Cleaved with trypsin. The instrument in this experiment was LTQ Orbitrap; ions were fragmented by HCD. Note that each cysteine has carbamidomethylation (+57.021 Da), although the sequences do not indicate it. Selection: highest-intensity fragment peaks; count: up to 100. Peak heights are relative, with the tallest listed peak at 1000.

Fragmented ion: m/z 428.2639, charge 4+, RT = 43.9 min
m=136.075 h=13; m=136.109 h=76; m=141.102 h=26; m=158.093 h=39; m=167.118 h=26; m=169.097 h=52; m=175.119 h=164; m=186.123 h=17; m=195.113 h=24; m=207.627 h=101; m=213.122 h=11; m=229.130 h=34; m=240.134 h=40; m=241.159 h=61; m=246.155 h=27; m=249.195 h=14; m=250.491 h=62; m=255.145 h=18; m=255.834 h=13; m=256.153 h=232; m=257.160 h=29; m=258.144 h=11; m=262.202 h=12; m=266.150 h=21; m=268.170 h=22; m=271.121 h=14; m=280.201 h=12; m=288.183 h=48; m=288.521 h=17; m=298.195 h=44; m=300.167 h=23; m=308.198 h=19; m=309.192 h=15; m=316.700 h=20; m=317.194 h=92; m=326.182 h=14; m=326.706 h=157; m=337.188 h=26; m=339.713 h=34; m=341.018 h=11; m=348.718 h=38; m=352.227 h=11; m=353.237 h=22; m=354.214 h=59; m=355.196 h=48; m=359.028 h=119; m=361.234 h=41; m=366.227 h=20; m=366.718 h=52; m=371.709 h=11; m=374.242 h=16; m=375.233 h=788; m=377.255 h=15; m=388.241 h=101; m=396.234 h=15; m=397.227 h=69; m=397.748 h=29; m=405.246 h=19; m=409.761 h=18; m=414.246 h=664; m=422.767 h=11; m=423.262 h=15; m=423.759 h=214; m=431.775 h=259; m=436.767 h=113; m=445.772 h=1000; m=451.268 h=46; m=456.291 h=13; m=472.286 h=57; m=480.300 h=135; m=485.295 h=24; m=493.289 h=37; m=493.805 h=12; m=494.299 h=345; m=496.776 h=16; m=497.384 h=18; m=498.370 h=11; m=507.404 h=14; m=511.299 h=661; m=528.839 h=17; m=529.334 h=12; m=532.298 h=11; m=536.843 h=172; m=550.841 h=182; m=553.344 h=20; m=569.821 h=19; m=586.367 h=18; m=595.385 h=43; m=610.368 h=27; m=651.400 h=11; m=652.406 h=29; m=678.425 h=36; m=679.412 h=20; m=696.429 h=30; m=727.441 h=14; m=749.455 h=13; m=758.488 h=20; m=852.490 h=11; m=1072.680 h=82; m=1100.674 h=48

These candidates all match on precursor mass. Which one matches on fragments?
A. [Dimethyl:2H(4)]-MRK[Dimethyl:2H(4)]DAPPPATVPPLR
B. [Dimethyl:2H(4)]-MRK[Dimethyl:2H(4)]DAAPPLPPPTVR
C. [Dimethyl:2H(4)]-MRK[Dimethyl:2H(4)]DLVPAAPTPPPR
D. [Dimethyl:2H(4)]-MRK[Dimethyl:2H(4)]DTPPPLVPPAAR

D: [Dimethyl:2H(4)]-MRK[Dimethyl:2H(4)]DTPPPLVPPAAR. Count of matched b and y ions: 3 for A, 5 for B, 4 for C and 16 for D.

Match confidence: 90%
Peak identities: 136.11 a1; 141.10 internal-PA-CO; 158.09 y1-NH3; 167.12 internal-PP-CO; 169.10 internal-PA; 175.12 y1; 195.11 internal-PP; 207.63 y4 2+; 229.13 y2-NH3; 240.13 internal-PAA; 246.16 y2; 256.15 y5 2+; 266.15 internal-PPA; 298.20 b4 2+; 300.17 y3-NH3; 308.20 internal-PPL; 317.19 y3; 337.19 internal-PPAA; 339.71 b5-H2O 2+; 348.72 b5 2+; 388.24 b6-H2O 2+; 396.23 y4-H2O; 414.25 y4; 423.76 prec-H2O 4+; 436.77 b7-H2O 2+; 445.77 b7 2+; 485.30 b8-H2O 2+; 494.30 b8 2+; 511.30 y5; 550.84 b9 2+; 595.39 b4; 610.37 y6; 678.43 b5-H2O; 696.43 b5; 1072.68 a9; 1100.67 b9